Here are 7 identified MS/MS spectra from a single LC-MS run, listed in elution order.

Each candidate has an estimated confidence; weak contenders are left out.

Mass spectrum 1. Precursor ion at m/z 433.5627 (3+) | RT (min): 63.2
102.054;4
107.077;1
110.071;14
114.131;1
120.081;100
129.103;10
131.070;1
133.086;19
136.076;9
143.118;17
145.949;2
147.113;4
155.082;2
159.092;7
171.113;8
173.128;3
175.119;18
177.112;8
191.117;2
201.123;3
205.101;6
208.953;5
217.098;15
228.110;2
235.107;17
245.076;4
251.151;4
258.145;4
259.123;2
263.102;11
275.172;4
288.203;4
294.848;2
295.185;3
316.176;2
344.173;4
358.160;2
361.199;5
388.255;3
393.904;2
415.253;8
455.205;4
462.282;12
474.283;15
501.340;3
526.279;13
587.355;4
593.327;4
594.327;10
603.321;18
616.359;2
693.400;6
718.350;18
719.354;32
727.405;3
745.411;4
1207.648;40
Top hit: HLM(ox)GVEDLLQK
Est. probability: 0.90
Modified residues: oxidation on M3; Bonds covered: 8 of 10; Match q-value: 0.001; Species: Drosophila melanogaster
Marked peaks: y1 147.113, y2 275.172, y3 388.255, y4 501.340, y5 616.359, y6 745.411, b2 251.151, b4 455.205, b4^2 228.110, y1-H2O 129.103, y2-NH3 258.145, y6-H2O 727.405, imm. E 102.054, imm. H 110.071

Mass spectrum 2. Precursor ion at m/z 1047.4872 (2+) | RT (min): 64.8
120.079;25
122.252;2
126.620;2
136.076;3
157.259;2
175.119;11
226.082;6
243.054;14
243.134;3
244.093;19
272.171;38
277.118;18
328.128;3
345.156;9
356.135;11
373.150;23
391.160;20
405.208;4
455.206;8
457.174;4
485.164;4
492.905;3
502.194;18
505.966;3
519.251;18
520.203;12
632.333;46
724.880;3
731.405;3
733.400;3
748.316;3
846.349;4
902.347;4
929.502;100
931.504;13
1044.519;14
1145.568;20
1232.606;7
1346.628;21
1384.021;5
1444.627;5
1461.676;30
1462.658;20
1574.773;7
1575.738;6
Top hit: ENFEIDNSTDPTVLNTER
Est. probability: 0.99
Modified residues: none; Bonds covered: 14 of 17; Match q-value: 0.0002; Species: Drosophila melanogaster
Marked peaks: y1 175.119, y3 405.208, y4 519.251, y5 632.333, y6 731.405, y8 929.502, y9 1044.519, y10 1145.568, y11 1232.606, y13 1461.676, y14 1574.773, b2 244.093, b3 391.160, b4 520.203, b6 748.316, b14 1575.738, b2-H2O 226.082, b3-H2O 373.150, b4-H2O 502.194, b13-H2O 1444.627, int EI 243.134, int FE 277.118, imm. F 120.079

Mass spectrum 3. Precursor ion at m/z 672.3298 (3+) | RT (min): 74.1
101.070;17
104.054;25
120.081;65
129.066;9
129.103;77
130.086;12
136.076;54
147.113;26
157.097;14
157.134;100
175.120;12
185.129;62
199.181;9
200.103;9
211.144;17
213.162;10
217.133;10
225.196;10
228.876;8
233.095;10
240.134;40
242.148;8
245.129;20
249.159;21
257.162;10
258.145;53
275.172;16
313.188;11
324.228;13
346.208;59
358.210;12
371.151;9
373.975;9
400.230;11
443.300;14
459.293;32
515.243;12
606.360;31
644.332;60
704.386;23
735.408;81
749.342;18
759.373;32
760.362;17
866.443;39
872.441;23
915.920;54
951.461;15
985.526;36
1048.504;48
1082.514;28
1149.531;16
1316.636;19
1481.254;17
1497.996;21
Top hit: LAGAEKEYADTMEFLAQK
Est. probability: 0.99
Modified residues: none; Bonds covered: 14 of 17; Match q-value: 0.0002; Species: Drosophila melanogaster
Marked peaks: y1 147.113, y2 275.172, y3 346.208, y4 459.293, y5 606.360, y6 735.408, y7 866.443, y9 1082.514, y11 1316.636, y16^2 915.920, y17^2 951.461, b2 185.129, b3 242.148, b4 313.188, b10 1048.504, b11 1149.531, y1-H2O 129.103, y1-NH3 130.086, y2-H2O 257.162, y2-NH3 258.145, a2 157.134, int AG 129.066, int AQ 200.103, int TM 233.095, imm. Q 101.070, imm. M 104.054, imm. F 120.081, imm. Y 136.076

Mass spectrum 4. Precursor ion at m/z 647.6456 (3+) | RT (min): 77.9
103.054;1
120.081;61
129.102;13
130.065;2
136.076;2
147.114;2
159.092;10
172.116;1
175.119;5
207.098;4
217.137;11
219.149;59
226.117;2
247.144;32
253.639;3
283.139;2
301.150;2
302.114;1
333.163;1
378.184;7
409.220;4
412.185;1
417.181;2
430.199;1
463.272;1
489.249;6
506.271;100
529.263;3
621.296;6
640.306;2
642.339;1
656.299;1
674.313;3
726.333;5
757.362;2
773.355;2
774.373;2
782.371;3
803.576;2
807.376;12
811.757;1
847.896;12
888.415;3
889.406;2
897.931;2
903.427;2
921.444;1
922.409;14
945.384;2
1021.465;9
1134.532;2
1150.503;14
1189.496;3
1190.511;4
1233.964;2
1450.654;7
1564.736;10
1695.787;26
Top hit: FVMLGDKEVDWDPSFR
Est. probability: 0.99
Modified residues: none; Bonds covered: 11 of 15; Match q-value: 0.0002
Marked peaks: y1 175.119, y3 409.220, y4 506.271, y4^2 253.639, y5 621.296, y6 807.376, y7 922.409, y8 1021.465, y9 1150.503, y12 1450.654, y13^2 782.371, y14^2 847.896, b2 247.144, b3 378.184, b10 1134.532, y4-NH3 489.249, y13-H2O^2 773.355, y15-H2O^2 888.415, b7-NH3 774.373, b8-NH3 903.427, a2 219.149, int GDK 301.150, int DW 302.114, int MLGD 417.181, imm. F 120.081, imm. W 159.092

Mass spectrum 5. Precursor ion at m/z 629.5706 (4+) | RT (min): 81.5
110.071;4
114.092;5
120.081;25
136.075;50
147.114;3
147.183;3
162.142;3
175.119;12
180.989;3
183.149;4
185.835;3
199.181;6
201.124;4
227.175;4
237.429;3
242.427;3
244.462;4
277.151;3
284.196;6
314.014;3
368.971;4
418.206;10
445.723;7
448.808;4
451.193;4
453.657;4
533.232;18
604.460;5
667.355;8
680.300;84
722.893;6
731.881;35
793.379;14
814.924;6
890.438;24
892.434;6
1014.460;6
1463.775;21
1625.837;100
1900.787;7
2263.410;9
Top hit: IIGLHKEHELYEYPLFDNER
Est. probability: 0.99
Modified residues: none; Bonds covered: 9 of 19; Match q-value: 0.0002; Species: Drosophila melanogaster
Marked peaks: y1 175.119, y3 418.206, y4 533.232, y5 680.300, y6 793.379, y7 890.438, y7^2 445.723, b2 227.175, b3 284.196, b12^2 731.881, b13 1625.837, b12-H2O^2 722.893, a2 199.181, imm. H 110.071, imm. F 120.081, imm. Y 136.075

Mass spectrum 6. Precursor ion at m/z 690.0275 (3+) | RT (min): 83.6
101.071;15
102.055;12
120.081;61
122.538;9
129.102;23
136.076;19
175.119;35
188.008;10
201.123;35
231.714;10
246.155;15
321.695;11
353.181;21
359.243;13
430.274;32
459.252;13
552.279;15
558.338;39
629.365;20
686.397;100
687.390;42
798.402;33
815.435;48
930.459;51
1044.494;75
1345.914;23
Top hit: ELQQALDLLNDEGAQALAR
Est. probability: 0.99
Modified residues: none; Bonds covered: 11 of 18; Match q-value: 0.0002; Species: Drosophila melanogaster
Marked peaks: y1 175.119, y2 246.155, y3 359.243, y4 430.274, y5 558.338, y6 629.365, y7 686.397, y8 815.435, y9 930.459, y10 1044.494, b7 798.402, b3-H2O 353.181, b5-H2O 552.279, a1 102.055, imm. Q 101.071

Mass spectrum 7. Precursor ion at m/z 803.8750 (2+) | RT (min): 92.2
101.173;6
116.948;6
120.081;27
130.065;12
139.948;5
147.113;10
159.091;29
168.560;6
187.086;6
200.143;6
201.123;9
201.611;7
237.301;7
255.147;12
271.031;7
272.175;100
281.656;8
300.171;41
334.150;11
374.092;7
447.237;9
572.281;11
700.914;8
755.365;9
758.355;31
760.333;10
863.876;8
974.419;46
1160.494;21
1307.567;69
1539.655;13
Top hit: WIFWTDWGENPR
Est. probability: 0.99
Modified residues: none; Bonds covered: 6 of 11; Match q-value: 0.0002; Species: Drosophila melanogaster
Marked peaks: y2 272.175, y5 572.281, y6 758.355, y8 974.419, y9 1160.494, y10 1307.567, b2 300.171, b3 447.237, y2-NH3 255.147, imm. F 120.081, imm. W 159.091

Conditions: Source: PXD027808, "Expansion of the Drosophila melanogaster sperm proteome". Species of origin: Drosophila melanogaster. The sample: strain: w1118; material: sperm from seminal vesicles; time: 7 days old; medium: cornmeal medium. Digestion enzyme: trypsin. The mass spectrometer was Q Exactive.